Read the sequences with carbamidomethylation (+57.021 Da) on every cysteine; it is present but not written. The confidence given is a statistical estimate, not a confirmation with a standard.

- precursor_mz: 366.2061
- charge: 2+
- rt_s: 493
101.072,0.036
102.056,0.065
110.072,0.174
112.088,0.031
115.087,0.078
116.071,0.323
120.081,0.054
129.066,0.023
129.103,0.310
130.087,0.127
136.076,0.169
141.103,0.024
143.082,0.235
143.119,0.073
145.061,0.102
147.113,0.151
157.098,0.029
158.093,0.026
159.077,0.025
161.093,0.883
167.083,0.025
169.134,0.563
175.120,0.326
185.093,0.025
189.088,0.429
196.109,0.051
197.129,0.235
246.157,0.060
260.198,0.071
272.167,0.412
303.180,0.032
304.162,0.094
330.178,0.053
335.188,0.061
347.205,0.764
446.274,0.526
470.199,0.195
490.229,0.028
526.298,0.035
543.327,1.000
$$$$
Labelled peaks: y1+ +R at 175.120 | y2+ +A at 246.157 | y3+ +T at 347.205 | y4+ +V at 446.274 | y5+ +P at 543.327 | y5++ at 272.167 | b2+ +TS at 189.088 | y1-NH3+ at 158.093 | y3-NH3+ at 330.178 | y5-NH3+ at 526.298 | a2+ at 161.093 | internal SP-CO at 157.098 | internal SP-H2O at 167.083 | internal PV-CO at 169.134 | internal SP at 185.093 | internal PV at 197.129 | imm(R-NH3) at 112.088
Candidate sequences:
- TSPVTAR, probability 0.99
Calculated monoisotopic mass: 730.3974 Da | Matched intensity: 68% | Cleavages seen: 5 of 6 | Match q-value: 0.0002 | Taxon: Homo sapiens | Residues the ladder does not order: T1-S2

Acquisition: Sampled organism(s): Homo sapiens. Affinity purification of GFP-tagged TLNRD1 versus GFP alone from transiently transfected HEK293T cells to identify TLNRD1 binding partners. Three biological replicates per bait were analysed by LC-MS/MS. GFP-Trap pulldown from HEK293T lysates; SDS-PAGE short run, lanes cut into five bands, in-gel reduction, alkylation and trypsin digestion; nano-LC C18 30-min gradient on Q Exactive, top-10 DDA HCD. Sample conditions: strain: HEK293T; material: cell lysate; genotype: transient expression of GFP; treatment: GFP bait (control); medium: DMEM with 10% fetal bovine serum; extract: GFP-Trap pulldown. Enzyme used for proteolysis: trypsin. How were the spectra acquired? On Orbitrap Fusion Lumos, using HCD.